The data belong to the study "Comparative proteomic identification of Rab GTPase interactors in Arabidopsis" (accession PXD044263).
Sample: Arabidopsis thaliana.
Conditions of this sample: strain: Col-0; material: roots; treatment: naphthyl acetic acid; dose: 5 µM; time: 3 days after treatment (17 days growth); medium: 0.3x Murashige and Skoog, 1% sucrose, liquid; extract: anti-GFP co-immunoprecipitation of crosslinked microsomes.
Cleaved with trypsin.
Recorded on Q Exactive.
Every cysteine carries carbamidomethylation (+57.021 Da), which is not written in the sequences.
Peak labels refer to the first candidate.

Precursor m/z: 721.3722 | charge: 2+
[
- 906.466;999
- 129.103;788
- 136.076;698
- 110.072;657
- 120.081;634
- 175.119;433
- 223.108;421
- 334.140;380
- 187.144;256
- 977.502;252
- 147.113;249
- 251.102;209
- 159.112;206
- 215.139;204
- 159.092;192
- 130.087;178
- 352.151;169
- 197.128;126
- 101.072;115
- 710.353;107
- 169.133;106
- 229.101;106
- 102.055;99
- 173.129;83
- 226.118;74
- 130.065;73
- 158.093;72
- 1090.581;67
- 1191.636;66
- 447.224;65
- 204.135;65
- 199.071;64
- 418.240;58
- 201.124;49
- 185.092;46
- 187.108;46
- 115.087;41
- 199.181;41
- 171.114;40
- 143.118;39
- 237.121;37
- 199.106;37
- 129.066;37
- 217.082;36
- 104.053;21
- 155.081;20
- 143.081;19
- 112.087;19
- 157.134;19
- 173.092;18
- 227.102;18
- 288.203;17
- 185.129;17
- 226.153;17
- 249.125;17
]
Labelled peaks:
y_1: 175.12
y_4: 418.24
y_6: 710.35
y_8: 906.47
y_9: 977.50
y_10: 1090.58
y_11: 1191.64
b_2: 251.10
b_3: 352.15
y_1-17: 158.09
b_3-18: 334.14
b_4-18: 447.22
a_2: 223.11
int. AA-28: 115.09
int. AA: 143.08
int. AT-18: 155.08
int. LA-28: 157.13
int. PV-28: 169.13
int. AT: 173.09
int. LA: 185.13
int. TL-28: 187.14
int. PV: 197.13
int. TL: 215.14
E immonium: 102.06
R-17 immonium: 112.09
Y immonium: 136.08
Matches:
1) SYTLAPVYEAATR (very strong, 99%)
Calculated monoisotopic mass: 1440.7249 Da